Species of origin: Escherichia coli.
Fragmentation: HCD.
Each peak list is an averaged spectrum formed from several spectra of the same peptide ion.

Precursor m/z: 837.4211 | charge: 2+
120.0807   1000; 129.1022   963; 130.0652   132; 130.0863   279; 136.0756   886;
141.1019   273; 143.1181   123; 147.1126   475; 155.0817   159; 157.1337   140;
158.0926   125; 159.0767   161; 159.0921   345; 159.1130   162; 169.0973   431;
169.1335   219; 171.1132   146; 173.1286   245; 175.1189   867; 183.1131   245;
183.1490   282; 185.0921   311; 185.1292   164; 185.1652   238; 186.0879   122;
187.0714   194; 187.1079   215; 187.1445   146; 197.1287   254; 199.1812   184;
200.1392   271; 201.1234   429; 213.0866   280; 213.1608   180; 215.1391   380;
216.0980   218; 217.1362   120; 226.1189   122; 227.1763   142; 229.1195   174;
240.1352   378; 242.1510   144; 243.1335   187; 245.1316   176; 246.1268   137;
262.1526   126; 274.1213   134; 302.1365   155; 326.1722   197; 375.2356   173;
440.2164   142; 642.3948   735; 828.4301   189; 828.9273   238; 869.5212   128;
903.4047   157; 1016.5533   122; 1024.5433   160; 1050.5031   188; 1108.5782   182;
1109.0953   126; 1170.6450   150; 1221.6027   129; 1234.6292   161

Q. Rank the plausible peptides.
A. {"DPLNSMM[+15.9949]NIPAVLSR": "probable, 95%"}

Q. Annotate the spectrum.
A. 175.12 (y1), 262.15 (y2), 375.24 (y3), 642.39 (y6), 869.52 (y8), 1016.55 (y9), 1234.63 (y11), 213.09 (b2), 326.17 (b3), 440.22 (b4), 158.09 (y1-NH3), 1170.65 (y11-CH4SO), 185.09 (a2)

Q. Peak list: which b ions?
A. b2, b3 and b4.